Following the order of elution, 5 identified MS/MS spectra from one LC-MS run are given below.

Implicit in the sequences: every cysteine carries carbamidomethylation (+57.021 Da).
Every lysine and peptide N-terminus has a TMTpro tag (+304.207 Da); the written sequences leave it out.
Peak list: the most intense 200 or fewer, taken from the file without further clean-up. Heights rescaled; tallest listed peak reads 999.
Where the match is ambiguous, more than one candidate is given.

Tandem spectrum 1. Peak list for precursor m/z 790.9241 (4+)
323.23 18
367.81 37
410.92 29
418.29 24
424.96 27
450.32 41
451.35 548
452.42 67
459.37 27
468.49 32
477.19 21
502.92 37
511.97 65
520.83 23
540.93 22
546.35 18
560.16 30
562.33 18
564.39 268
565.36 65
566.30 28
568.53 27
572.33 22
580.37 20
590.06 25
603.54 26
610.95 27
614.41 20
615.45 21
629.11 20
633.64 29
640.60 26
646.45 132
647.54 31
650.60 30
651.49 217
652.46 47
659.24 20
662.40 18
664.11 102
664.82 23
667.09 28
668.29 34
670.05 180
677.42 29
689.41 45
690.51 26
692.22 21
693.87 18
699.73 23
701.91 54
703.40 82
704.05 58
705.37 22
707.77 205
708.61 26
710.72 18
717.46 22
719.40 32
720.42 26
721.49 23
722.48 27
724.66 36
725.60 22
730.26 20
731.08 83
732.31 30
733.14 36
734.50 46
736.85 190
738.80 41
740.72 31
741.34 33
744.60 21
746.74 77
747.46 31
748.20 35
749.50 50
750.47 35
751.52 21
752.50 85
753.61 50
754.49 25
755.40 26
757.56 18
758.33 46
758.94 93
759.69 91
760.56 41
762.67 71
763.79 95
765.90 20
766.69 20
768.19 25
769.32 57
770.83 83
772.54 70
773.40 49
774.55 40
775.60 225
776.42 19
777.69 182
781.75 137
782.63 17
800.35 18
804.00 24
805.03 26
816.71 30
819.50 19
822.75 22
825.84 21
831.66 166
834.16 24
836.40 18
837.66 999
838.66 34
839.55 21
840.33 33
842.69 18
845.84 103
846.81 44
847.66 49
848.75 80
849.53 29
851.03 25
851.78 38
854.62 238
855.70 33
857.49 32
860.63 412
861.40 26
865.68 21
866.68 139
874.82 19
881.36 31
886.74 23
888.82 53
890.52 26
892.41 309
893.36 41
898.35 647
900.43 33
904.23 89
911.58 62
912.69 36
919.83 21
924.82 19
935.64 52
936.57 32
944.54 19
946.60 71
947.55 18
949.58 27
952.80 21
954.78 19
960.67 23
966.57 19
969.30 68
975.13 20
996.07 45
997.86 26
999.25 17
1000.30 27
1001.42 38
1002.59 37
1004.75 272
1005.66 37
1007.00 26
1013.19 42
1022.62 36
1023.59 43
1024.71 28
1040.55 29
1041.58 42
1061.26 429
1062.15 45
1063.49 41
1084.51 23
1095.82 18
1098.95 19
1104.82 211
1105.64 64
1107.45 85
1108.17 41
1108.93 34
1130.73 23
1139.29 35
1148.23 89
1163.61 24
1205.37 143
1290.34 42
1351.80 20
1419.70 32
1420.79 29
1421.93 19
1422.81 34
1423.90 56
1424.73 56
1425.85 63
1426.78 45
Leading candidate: VLFRPSDTANSSNQDALSSNTSLK
How sure: almost certain
Close rivals: n/a
Precursor mass error: +0.5 ppm
Share of listed intensity explained: 23%
Bond coverage: 8 of 23
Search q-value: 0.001
Fragment ions: 451.35 y(1), 452.42 y(1)+i, 564.39 y(2), 565.36 y(2)+i, 646.45 b(3)-H2O or b(9)^2, 651.49 y(3), 652.46 y(3)+i, 703.40 b(10)^2, 752.50 y(4), 753.61 y(4)+i, 866.68 y(5), 1004.75 b(6) or b(16)^2, 1040.55 y(7), 1061.26 b(17)^2, 1104.82 b(18)^2, 1148.23 b(19)^2, 1205.37 b(20)^2

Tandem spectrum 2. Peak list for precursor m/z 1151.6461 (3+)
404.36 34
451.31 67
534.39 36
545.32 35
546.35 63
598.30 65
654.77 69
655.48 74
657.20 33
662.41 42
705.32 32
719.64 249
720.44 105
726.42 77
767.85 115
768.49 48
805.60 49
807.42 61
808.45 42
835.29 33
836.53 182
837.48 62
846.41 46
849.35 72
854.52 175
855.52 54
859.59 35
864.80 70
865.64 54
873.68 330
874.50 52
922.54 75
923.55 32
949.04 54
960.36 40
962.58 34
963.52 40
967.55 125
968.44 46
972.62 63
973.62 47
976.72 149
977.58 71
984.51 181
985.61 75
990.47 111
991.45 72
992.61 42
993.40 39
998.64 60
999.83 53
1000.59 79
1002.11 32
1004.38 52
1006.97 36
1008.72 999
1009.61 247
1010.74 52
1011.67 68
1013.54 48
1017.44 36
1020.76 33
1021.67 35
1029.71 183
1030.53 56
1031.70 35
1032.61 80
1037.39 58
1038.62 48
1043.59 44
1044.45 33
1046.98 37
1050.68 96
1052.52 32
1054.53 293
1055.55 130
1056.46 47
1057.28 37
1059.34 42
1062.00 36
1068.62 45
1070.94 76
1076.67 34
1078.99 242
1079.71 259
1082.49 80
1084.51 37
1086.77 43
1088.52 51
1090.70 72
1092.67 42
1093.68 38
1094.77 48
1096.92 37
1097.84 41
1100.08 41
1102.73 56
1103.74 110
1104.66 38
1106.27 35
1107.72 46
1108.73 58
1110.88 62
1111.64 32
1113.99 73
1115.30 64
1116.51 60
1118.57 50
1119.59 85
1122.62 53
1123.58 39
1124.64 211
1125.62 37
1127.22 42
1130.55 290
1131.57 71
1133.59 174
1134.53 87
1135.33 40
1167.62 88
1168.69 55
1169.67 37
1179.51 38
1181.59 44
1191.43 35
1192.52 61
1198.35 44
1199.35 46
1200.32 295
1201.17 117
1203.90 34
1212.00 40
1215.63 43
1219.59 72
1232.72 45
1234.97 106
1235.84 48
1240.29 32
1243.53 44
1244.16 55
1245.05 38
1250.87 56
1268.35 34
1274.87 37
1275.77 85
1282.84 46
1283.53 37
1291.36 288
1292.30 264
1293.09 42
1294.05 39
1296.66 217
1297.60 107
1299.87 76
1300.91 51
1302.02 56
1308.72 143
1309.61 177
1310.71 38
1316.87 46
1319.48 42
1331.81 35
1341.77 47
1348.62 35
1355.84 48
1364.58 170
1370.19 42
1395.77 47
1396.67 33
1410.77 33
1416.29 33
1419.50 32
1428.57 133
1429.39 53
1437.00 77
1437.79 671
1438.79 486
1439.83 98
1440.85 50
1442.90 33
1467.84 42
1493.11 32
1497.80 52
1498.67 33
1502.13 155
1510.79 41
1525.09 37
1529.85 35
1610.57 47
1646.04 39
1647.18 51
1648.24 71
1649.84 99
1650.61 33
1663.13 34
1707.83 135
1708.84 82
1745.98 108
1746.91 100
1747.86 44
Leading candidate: VKPVFEEPPNPTNVEISLQQM[+15.9949]K
How sure: almost certain
Close rivals: n/a
Precursor mass error: -1.2 ppm
Share of listed intensity explained: 42%
Bond coverage: 14 of 21
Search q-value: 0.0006
Fragment ions: 451.31 y(1), 598.30 y(2), 719.64 b(7)^2, 726.42 y(3), 767.85 b(8)^2, 836.53 b(2), 837.48 b(2)+i, 854.52 y(4) or y(12)^2, 873.68 b(10)^2, 967.55 y(5), 968.44 y(5)+i, 1008.72 y(15)^2, 1029.71 b(13)^2, 1032.61 b(4), 1054.53 y(6), 1055.55 y(6)+i, 1078.99 b(14)^2, 1167.62 y(7), 1168.69 y(7)+i, 1200.32 b(16)^2, 1291.36 b(18)-H2O^2, 1296.66 y(8), 1297.60 y(8)+i, 1308.72 b(6), 1309.61 y(20)^2, 1364.58 b(19)^2, 1395.77 y(9), 1396.67 y(9)+i, 1428.57 b(20)^2, 1437.79 b(7), 1438.79 b(7)+i, 1502.13 b(21)^2, 1707.83 y(12), 1708.84 y(12)+i, 1745.98 b(10), 1746.91 b(10)+i

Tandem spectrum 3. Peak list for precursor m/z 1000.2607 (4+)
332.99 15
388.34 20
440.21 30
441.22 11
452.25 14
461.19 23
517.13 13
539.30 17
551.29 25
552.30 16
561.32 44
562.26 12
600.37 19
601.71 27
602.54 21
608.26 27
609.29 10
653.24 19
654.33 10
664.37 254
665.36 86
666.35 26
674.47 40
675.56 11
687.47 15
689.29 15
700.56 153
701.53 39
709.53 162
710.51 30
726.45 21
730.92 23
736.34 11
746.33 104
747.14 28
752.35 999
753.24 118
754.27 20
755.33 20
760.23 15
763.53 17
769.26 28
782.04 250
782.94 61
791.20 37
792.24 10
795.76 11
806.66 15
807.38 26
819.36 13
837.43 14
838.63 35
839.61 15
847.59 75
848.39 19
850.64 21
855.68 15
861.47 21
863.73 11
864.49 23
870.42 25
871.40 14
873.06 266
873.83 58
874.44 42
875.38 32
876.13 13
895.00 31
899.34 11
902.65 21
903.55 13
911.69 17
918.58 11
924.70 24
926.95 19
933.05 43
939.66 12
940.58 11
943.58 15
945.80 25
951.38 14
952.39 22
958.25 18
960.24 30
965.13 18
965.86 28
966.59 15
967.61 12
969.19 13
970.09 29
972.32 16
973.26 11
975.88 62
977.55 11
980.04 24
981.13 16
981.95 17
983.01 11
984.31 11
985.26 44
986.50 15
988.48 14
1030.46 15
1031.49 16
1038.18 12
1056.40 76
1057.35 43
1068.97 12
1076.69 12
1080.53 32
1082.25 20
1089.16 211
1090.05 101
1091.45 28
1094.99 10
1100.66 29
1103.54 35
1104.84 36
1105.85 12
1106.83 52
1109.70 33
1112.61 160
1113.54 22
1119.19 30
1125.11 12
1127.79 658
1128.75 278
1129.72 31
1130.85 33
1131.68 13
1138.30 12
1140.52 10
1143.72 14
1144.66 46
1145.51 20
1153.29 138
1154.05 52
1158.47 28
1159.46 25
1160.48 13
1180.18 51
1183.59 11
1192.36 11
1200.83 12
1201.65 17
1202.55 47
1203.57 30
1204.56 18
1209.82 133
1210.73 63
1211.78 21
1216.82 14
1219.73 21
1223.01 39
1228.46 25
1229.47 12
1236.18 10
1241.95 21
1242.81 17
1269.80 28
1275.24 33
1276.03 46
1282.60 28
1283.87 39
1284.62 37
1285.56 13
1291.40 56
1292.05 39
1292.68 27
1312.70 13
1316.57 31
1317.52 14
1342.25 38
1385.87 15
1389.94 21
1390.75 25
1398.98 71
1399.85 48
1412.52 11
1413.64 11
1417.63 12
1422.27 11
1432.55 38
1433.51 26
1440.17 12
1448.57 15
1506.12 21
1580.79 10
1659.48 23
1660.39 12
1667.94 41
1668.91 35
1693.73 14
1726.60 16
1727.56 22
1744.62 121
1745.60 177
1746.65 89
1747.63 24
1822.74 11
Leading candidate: M[+15.9949]VIPGGIDVNTYLQKPSQGM[+15.9949]TAADDFFQGTR
How sure: almost certain
Close rivals: n/a
Precursor mass error: -1.8 ppm
Share of listed intensity explained: 43%
Bond coverage: 18 of 30
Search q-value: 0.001
Fragment ions: 461.19 y(4), 551.29 b(2), 608.26 y(5), 609.29 y(5)+i, 664.37 b(3), 665.36 b(3)+i, 709.53 b(11)^2, 752.35 b(15)^3, 870.42 y(7), 871.40 y(7)+i, 873.06 y(16)^2, 985.26 y(8), 1056.40 y(9), 1057.35 y(9)+i, 1089.16 y(17)^2, 1103.54 b(8), 1112.61 y(28)^3, 1127.79 b(15)^2, 1153.29 y(18)^2, 1202.55 b(9), 1203.57 b(9)+i, 1209.82 y(19)^2, 1219.73 b(17)^2, 1228.46 y(11), 1229.47 y(11)+i, 1316.57 b(10), 1317.52 b(10)+i, 1432.55 y(13), 1433.51 y(13)+i, 1667.94 y(28)^2, 1744.62 y(16)

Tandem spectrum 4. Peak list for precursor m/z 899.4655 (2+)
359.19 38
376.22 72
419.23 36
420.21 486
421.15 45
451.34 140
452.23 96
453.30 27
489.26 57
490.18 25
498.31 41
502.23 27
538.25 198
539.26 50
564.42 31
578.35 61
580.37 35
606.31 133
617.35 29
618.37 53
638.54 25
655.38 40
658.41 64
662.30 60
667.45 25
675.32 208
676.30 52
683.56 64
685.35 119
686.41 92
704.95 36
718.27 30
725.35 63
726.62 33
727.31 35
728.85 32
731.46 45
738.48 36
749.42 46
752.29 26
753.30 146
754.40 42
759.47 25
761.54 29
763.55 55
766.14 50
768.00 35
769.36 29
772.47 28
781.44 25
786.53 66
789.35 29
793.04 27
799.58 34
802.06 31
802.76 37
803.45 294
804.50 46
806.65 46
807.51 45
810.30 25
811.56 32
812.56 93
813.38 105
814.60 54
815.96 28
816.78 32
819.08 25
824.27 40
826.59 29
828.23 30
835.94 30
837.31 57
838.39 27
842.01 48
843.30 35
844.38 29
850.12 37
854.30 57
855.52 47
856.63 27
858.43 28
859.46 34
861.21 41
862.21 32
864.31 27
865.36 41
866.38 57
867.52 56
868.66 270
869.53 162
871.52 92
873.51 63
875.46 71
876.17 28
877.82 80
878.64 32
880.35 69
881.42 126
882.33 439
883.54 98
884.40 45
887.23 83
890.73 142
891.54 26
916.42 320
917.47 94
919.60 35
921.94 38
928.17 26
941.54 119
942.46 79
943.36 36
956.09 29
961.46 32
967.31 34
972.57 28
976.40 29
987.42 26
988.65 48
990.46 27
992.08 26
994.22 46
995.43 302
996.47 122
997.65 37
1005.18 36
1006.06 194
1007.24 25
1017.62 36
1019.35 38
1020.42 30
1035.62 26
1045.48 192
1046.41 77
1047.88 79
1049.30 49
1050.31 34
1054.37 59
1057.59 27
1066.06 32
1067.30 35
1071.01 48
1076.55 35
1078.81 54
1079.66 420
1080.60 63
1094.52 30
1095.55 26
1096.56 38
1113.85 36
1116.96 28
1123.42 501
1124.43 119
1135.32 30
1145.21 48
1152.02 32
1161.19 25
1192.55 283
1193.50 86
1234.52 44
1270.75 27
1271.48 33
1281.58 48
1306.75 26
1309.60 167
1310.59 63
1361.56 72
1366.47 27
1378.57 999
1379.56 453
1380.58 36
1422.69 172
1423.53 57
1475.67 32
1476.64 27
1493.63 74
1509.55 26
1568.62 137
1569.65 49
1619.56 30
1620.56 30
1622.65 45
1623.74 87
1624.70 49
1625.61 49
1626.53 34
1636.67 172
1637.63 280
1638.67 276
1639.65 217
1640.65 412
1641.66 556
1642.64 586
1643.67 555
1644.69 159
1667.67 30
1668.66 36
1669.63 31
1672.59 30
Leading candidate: DWFEIQWISNR
How sure: almost certain
Close rivals: n/a
Precursor mass error: -0.3 ppm
Share of listed intensity explained: 37%
Bond coverage: 9 of 10
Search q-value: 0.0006
Fragment ions: 376.22 y(3), 420.21 b(1), 421.15 b(1)+i, 489.26 y(4), 490.18 y(4)+i, 578.35 a(2), 606.31 b(2), 675.32 y(5), 676.30 y(5)+i, 725.35 a(3), 753.30 b(3), 754.40 b(3)+i, 803.45 y(6), 804.50 y(6)+i, 882.33 b(4), 890.73 prec-H2O^2, 916.42 y(7), 917.47 y(7)+i, 995.43 b(5), 996.47 b(5)+i, 1045.48 y(8), 1046.41 y(8)+i, 1123.42 b(6), 1124.43 b(6)+i, 1192.55 y(9), 1193.50 y(9)+i, 1309.60 b(7), 1310.59 b(7)+i, 1361.56 y(10)-NH3, 1378.57 y(10), 1379.56 y(10)+i, 1422.69 b(8), 1423.53 b(8)+i, 1623.74 b(10), 1624.70 b(10)+i

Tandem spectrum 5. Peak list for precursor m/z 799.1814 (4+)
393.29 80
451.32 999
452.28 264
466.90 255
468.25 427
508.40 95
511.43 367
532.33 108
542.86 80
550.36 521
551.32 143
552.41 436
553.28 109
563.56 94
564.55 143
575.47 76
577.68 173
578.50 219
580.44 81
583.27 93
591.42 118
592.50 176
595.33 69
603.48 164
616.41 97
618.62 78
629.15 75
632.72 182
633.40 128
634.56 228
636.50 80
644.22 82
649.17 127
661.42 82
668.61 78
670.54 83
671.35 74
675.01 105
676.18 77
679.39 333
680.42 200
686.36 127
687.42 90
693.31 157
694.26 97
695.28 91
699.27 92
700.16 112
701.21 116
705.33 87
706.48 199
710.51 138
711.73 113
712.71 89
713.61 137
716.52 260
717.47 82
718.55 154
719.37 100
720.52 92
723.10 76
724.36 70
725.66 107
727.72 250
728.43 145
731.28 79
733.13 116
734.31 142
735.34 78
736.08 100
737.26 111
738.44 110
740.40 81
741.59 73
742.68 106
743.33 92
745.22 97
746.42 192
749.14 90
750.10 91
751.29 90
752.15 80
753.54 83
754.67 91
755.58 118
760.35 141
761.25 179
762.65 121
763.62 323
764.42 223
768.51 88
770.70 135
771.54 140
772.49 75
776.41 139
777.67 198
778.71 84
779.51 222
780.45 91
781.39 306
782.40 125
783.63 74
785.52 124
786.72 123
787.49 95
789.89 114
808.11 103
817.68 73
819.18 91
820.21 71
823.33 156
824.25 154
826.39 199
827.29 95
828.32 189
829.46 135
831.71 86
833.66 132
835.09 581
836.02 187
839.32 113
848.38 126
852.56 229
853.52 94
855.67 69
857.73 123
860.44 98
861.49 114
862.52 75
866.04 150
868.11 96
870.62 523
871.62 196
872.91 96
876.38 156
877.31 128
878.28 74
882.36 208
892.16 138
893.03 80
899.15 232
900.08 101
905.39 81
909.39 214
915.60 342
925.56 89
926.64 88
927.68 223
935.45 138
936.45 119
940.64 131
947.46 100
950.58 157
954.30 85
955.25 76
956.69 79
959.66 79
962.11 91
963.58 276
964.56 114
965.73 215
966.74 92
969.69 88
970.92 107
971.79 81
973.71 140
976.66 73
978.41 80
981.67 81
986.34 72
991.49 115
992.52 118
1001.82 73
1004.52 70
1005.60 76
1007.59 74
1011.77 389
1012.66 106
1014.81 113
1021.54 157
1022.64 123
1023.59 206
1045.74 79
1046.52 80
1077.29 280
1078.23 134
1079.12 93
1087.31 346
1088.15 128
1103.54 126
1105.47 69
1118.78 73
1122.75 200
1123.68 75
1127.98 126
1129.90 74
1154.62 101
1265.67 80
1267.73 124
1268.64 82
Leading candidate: QVALSFAQDFQEAGGSVLTNFEVK
How sure: almost certain
Close rivals: n/a
Precursor mass error: +0.4 ppm
Share of listed intensity explained: 24%
Bond coverage: 13 of 23
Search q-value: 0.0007
Fragment ions: 451.32 y(1), 452.28 y(1)+i, 511.43 b(7)^2, 532.33 b(2) or y(2)-H2O, 550.36 y(2), 551.32 y(2)+i, 679.39 y(3), 716.52 b(4), 717.47 b(4)+i, 763.62 y(12)^2, 835.09 b(12)^2, 870.62 b(13)^2, 892.16 y(14)^2, 899.15 b(14)^2, 940.64 y(5), 950.58 b(6), 965.73 y(15)^2, 1004.52 b(7)-NH3, 1011.77 b(17)-H2O^2, 1021.54 b(7), 1022.64 b(7)+i, 1087.31 y(17)^2, 1122.75 y(18)^2, 1154.62 y(7)

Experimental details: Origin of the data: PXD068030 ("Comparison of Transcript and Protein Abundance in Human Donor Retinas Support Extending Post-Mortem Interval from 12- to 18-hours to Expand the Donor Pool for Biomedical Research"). Organism of origin: Homo sapiens. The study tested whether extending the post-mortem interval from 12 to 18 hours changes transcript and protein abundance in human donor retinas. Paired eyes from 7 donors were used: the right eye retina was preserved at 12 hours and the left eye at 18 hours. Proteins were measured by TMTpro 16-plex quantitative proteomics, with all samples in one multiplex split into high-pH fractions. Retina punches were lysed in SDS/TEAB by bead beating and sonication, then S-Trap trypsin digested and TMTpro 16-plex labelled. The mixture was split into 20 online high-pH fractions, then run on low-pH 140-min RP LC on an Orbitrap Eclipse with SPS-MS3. Digestion enzyme: trypsin. For these measurements the instrument was Orbitrap Eclipse and fragmentation was done by CID. Expect fragment mass errors of up to 0.5 m/z.